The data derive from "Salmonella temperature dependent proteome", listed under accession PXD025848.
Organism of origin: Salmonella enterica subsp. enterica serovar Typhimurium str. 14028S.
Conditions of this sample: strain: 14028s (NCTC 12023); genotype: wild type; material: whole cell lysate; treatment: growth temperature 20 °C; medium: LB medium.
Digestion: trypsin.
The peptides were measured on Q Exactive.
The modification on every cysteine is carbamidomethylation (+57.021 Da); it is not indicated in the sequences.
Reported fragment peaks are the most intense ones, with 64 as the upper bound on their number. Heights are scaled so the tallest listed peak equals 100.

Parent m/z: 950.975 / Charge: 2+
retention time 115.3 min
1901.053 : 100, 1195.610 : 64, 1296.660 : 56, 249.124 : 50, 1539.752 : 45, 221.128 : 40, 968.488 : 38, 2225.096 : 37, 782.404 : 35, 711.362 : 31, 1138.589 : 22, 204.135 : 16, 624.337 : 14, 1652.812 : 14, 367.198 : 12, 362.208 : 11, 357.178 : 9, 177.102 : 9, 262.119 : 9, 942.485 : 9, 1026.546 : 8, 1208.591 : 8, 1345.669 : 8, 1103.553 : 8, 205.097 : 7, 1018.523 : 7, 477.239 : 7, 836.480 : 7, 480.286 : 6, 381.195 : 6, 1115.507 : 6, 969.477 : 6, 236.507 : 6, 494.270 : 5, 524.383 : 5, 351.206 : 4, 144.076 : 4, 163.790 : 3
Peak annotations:
- 204.135: y2
- 367.198: y3
- 480.286: y4
- 624.337: y6
- 711.362: y7
- 782.404: y8
- 968.488: y9
- 1138.589: y11
- 1195.610: y12
- 1296.660: y13
- 1539.752: y15
- 1652.812: y16
- 249.124: b2
- 362.208: b3
- 477.239: b4
- 221.128: a2
- 357.178: int. LDQ
Proposed peptide: TFLDQTGGLWASGSLYGK (confidence 99%)
Cleavages seen: 13 of 17; Source protein: NAD(P)H dehydrogenase (quinone) (STM1119, Q8ZQ40); Precursor neutral mass: 1899.935 Da